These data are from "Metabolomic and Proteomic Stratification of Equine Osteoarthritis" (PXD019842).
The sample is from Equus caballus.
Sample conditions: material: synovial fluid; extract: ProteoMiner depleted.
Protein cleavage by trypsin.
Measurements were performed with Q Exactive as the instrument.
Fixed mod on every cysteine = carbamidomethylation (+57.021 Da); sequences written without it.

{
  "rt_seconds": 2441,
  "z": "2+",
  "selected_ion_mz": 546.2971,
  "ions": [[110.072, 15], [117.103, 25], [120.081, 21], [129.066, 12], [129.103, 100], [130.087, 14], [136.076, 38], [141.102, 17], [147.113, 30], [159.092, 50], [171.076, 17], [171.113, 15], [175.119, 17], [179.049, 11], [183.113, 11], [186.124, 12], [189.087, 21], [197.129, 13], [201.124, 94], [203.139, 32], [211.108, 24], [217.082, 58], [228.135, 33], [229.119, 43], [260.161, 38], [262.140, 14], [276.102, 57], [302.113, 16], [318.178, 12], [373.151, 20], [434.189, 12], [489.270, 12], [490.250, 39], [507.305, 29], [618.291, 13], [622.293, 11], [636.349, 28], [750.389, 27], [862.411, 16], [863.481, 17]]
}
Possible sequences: {"DLLNEGFRK": "99%"}
Modifications: none
Formula: C48H78N14O15
Theoretical neutral mass: 1090.5771 Da
Share of listed intensity explained: 39%
Backbone bonds with an ion: 5 of 8
Peak identities: y1 147.113 | y4 507.305 | y5 636.349 | y6 750.389 | y7 863.481 | b2 229.119 | y1-H2O 129.103 | y1-NH3 130.087 | b2-H2O 211.108 | a2 201.124 | imm(F) 120.081